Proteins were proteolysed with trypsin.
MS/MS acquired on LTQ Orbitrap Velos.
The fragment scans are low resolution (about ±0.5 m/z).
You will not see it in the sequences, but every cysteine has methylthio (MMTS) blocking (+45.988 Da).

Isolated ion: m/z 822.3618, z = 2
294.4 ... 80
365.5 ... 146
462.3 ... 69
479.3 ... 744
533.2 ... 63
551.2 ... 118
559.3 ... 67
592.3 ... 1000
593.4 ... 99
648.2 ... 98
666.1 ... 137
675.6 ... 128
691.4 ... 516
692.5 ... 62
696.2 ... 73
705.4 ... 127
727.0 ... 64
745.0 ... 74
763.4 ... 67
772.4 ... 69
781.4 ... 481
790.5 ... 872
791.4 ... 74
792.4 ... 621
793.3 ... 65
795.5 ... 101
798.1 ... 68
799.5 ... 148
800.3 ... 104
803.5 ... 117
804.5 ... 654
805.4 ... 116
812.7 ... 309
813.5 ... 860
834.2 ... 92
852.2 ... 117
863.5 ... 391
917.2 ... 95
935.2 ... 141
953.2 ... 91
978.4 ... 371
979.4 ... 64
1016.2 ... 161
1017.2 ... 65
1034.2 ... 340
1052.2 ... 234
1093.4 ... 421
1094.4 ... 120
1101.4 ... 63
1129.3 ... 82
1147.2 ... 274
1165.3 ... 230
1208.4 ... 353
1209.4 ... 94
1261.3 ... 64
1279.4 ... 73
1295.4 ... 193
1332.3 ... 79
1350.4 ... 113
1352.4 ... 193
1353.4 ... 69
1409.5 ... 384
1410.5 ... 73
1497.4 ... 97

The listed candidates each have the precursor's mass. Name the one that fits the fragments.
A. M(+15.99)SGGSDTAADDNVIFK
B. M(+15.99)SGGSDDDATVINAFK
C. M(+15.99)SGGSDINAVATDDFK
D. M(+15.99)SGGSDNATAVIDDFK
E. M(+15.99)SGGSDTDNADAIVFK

It is B, M(+15.99)SGGSDDDATVINAFK. A count of matched b and y ions gives 11 for A, 25 for B, 13 for C, 12 for D and 13 for E.

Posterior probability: 99%
Fragment assignments: y5 592.3 | precursor-H2O++ 813.5 | y4 479.3 | y7 792.4 | y6 691.4 | y10 1093.4 | y8 863.5 | y14 1409.5 | y9 978.4 | y11 1208.4 | b11-H2O 1034.2 | b12-H2O 1147.2 | b11 1052.2 | b12 1165.3 | y12 1295.4 | y13 1352.4 | b10-H2O 935.2 | b7 666.1 | y14++ 705.4 | y10 M+1 1094.4 | b6 551.2 | b9 852.2 | b14 1350.4 | y5 M+1 593.4 | b7-H2O or y12++ 648.2 | b15 1497.4 | y11 M+1 1209.4 | b9-H2O 834.2 | b10 953.2 | b14-H2O 1332.3 | b13 1279.4 | y14-H2O++ 696.2 | y14 M+1 1410.5 | y13 M+1 1353.4 | y4-NH3 462.3 | y7 M+1 793.3 | b13-H2O 1261.3 | y9 M+1 979.4 | b6-H2O 533.2 | y6 M+1 692.5